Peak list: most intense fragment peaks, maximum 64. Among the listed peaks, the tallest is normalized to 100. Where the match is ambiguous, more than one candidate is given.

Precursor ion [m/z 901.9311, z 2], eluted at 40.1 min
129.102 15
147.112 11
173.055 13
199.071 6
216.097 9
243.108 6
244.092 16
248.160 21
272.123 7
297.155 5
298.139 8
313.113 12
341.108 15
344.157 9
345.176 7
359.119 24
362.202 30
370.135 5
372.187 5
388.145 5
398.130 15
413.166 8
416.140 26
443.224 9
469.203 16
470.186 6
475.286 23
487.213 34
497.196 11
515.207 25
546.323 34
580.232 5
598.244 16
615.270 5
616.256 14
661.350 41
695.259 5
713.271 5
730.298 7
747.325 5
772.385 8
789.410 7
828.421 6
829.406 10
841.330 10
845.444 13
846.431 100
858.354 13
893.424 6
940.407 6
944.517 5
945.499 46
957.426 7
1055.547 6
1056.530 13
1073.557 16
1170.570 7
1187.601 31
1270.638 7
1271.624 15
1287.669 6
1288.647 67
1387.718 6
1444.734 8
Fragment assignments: y1 (147.112) | y2 (248.160) | y3 (362.202) | y4 (475.286) | y5 (546.323) | y6 (661.350) | y7 (789.410) | y8 (846.431) | y9 (945.499) | y10 (1073.557) | y11 (1187.601) | y12 (1288.647) | y13 (1387.718) | y14 (1444.734) | b2 (173.055) | b3 (244.092) | b4 (359.119) | b5 (416.140) | b6 (515.207) | b7 (616.256) | b8 (730.298) | b9 (858.354) | b10 (957.426) | y1-H2O (129.102) | y3-NH3 (345.176) | y7-NH3 (772.385) | y8-H2O (828.421) | y8-NH3 (829.406) | y10-H2O (1055.547) | y10-NH3 (1056.530) | y11-NH3 (1170.570) | y12-H2O (1270.638) | y12-NH3 (1271.624) | b4-H2O (341.108) | b5-H2O (398.130) | b6-H2O (497.196) | b7-H2O (598.244) | b8-NH3 (713.271) | b9-NH3 (841.330) | b10-NH3 (940.407) | a3 (216.097) | a5 (388.145) | a6 (487.213) | internal-NQ (243.108) | internal-DGV (272.123) | internal-TNQ (344.157) | internal-GVTN (372.187) | internal-VTNQ (443.224)
Sequence: N[Deamidated]GADGVTNQVGQN[Deamidated]ALNTK
Certainty: 98%
Runners-up: none found
Molecular formula: C72H119N23O31 | Error: +1.9 ppm | Matched intensity: 88% | Neutral mass: 1801.848 Da | Order not fixed by the main ion series: N1-G2

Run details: Digestion of the proteins employed trypsin. Fragmentation mode: HCD.